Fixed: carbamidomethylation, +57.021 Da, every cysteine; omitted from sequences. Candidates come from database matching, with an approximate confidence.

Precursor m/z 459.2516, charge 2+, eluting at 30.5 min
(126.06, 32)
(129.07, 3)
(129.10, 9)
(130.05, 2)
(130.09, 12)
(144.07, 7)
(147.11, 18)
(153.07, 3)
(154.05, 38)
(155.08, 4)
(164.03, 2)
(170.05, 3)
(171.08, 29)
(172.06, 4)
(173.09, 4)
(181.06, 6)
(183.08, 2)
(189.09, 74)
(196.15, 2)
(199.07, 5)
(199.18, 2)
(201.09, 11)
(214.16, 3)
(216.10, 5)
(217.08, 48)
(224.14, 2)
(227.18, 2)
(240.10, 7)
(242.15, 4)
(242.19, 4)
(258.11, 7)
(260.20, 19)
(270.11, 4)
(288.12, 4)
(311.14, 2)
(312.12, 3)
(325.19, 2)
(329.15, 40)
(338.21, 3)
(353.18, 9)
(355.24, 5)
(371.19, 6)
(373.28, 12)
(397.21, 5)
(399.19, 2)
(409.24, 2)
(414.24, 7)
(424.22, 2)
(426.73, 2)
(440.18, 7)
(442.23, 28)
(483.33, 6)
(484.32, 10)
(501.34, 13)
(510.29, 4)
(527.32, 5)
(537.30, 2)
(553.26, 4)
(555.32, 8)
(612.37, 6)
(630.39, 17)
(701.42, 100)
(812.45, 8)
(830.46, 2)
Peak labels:
y1 +K	147.11
y2 +L	260.20
y3 +L	373.28
y4 +Q	501.34
y5 +E	630.39
y6 +A	701.42
y7 +Q[Deamidated]	830.46
b2 +SQ[Deamidated]	217.08
b3 +A	288.12
y1-H2O	129.10
y1-NH3	130.09
y2-H2O	242.19
y4-H2O	483.33
y4-NH3	484.32
y5-H2O	612.37
y7-H2O	812.45
b2-H2O	199.07
b3-H2O	270.11
a2	189.09
int Q[Deamidated]A-CO	173.09
int LL-CO	199.18
int Q[Deamidated]A	201.09
int QL-CO	214.16
int LL	227.18
int EQ-H2O	240.10
int QL	242.15
int EQ	258.11
int AEQ-H2O	311.14
int AEQ	329.15
int EQL-H2O	353.18
int QLL	355.24
int EQL	371.19
int AEQL	442.23
Rank 1: SQ[Deamidated]AEQLLK, 99%
Elemental formula: C39H68N10O15; Calculated monoisotopic mass: 916.4866 Da; Intensity explained: 71%; Backbone bonds with an ion: 7 of 7; From protein: Tyrosine-protein kinase BTK (BTK, Q06187); Position in protein: 289-296; Organism: Homo sapiens; Observed mass: 916.489 Da; Order not fixed by the main ion series: none

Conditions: The biological source of the sample is Homo sapiens. enzyme=trypsin. The spectra were recorded with HCD fragmentation.